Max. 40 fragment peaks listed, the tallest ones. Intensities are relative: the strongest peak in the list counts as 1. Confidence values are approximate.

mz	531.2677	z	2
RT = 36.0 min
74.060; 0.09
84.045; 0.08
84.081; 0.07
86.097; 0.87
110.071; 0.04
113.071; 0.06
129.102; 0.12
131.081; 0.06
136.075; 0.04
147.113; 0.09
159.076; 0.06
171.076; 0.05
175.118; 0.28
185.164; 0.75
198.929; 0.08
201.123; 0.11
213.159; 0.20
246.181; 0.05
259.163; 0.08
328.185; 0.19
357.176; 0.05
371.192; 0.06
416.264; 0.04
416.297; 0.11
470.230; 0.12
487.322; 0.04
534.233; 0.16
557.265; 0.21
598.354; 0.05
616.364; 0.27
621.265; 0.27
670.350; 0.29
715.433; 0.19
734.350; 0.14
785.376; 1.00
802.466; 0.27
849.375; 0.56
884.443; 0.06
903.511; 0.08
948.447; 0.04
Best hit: LVDISPM(ox)DR - very strong
Mods: oxidation on M7; Elemental formula: C44H76N12O16S; Explained intensity: 69%; Bonds covered: 6 of 8
Peak identities:
74.060; 0.09 unknown
84.045; 0.08 unknown
84.081; 0.07 unknown
86.097; 0.87 Imm-L/I
110.071; 0.04 unknown
113.071; 0.06 unknown
129.102; 0.12 unknown
131.081; 0.06 unknown
136.075; 0.04 unknown
147.113; 0.09 unknown
159.076; 0.06 unknown
171.076; 0.05 unknown
175.118; 0.28 y1
185.164; 0.75 a2
198.929; 0.08 unknown
201.123; 0.11 internal-IS
213.159; 0.20 b2
246.181; 0.05 unknown
259.163; 0.08 unknown
328.185; 0.19 b3
357.176; 0.05 unknown
371.192; 0.06 unknown
416.264; 0.04 unknown
416.297; 0.11 unknown
470.230; 0.12 unknown
487.322; 0.04 unknown
534.233; 0.16 y4
557.265; 0.21 y5-CH4SO
598.354; 0.05 unknown
616.364; 0.27 unknown
621.265; 0.27 y5
670.350; 0.29 y6-CH4SO
715.433; 0.19 unknown
734.350; 0.14 y6
785.376; 1.00 y7-CH4SO
802.466; 0.27 unknown
849.375; 0.56 y7
884.443; 0.06 y8-CH4SO
903.511; 0.08 unknown
948.447; 0.04 y8
Looks chimeric with: ASTSVEQLVK (2+, m/z 531.29): y1 (147.113) | b2 (159.076) | y2 (246.181) | y4 (487.322) | y5 (616.364) | y6 (715.433) | y7 (802.466) | y8 (903.511)

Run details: Source organism: Schistosoma mansoni. Enzymatic digestion was performed using trypsin. Spectra from Q Exactive HF.